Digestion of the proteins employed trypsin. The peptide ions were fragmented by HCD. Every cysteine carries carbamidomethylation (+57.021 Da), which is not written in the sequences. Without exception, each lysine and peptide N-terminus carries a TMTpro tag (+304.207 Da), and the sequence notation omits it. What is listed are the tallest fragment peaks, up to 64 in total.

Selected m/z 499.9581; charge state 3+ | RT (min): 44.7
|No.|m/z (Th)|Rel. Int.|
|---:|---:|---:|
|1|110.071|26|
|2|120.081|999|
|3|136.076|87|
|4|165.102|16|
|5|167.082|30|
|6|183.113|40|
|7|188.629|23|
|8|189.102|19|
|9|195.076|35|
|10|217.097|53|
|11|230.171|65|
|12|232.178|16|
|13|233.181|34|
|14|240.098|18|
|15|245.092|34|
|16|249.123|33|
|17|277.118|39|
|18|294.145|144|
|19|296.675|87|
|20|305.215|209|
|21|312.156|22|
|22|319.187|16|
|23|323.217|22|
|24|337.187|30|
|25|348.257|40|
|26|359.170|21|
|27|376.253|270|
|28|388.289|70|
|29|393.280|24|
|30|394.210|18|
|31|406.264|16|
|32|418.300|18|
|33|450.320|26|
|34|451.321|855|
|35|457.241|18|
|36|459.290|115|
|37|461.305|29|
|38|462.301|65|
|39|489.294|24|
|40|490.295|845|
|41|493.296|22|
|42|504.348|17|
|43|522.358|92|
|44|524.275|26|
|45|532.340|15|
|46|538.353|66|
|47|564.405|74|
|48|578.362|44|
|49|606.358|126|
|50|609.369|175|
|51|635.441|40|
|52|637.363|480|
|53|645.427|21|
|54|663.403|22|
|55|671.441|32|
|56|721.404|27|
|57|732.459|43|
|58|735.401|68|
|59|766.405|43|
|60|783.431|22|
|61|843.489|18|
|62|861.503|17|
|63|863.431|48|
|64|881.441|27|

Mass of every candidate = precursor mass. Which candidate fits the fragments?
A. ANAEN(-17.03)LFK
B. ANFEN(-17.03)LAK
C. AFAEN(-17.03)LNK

Option B, ANFEN(-17.03)LAK. b and y ions that find a matching peak: 3 for A, 10 for B and 2 for C.

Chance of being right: 0.90
Peak annotations:
immonium F: 120.081
FE-CO internal: 249.123
FE internal: 277.118
tag ion: 305.215
a(1): 348.257
b(1): 376.253
y(1): 451.321
a(2): 462.301
b(2): 490.295
y(2)-H2O: 504.348
y(2): 522.358
a(3): 609.369
y(3): 635.441
b(3): 637.363
y(4): 732.459
b(4): 766.405
y(5)-H2O: 843.489
y(5): 861.503
b(5): 863.431